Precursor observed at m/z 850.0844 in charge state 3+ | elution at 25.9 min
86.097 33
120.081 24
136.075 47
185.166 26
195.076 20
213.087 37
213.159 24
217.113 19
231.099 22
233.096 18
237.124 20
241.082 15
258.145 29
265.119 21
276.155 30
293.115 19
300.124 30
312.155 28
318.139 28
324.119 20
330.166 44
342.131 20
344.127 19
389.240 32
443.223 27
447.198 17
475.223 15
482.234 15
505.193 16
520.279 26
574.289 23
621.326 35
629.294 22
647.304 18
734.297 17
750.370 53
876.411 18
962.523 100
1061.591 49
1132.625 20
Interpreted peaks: 276.155 -> y2, 389.240 -> y3, 520.279 -> y4, 621.326 -> y5, 750.370 -> y6, 962.523 -> y8, 1061.591 -> y9, 1132.625 -> y10, 258.145 -> y2-18, 647.304 -> b6-18, 876.411 -> b8-18, 185.166 -> int. VI-28, 213.087 -> int. TE-18, 213.159 -> int. VI, 231.099 -> int. TE, 233.096 -> int. TM, 237.124 -> int. TY-28, 265.119 -> int. TY, 293.115 -> int. YE, 312.155 -> int. ESI-18, 330.166 -> int. ESI, 475.223 -> int. ETMI, 86.097 -> imm. L/I, 120.081 -> imm. F, 136.075 -> imm. Y
Shortlist:
- FSTESIQTYEETAVIVETMIEK - 90%
Modifications: none
Molecular formula: C112H178N24O41S
Precursor mass error: +0.5 ppm
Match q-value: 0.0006
From protein: Filensin (BFSP1, Q06002)
Protein's organism: Bos taurus

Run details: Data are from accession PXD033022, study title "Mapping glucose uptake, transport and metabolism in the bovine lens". The sample analysed here came from Bos taurus. The proteins underwent trypsin digestion. Analysis was carried out on TripleTOF 5600.